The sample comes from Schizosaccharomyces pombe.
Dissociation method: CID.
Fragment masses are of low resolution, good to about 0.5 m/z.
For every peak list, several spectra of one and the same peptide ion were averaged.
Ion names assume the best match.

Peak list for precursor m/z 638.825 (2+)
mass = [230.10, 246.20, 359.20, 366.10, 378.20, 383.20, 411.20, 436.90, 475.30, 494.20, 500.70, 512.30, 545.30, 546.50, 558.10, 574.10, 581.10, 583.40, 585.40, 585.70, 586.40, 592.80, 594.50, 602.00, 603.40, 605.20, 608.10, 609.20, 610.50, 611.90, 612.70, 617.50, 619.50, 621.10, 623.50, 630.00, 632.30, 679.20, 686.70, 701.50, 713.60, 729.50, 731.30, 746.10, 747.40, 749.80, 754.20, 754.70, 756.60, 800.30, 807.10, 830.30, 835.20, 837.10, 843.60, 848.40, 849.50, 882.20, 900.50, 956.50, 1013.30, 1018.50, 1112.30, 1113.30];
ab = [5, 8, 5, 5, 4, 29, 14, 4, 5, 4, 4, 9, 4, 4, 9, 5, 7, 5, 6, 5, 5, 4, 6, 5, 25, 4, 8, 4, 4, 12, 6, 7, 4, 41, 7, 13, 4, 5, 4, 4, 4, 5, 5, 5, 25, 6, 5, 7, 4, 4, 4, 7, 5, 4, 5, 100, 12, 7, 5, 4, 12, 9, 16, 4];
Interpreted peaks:
  246.20 y2 +VK
  359.20 y3 +I
  545.30 y4 +W
  632.30 y5 +S
  747.40 y6 +D
  848.40 y7 +T
  1018.50 y9 +GI
  729.50 y6-H2O
  411.20 b4-H2O
  512.30 b5-H2O
  900.50 b8-H2O
  1013.30 b9-H2O
  630.00 p-H2O^2
  849.50 y7 isotope
Top candidate: EEGITDSWIVK
Confidence: secure, 99%
Modifications: none
Elemental formula: C57H89N13O20
Matched intensity: 39%
Cleavages seen: 7 of 10
Protein's organism: Schizosaccharomyces pombe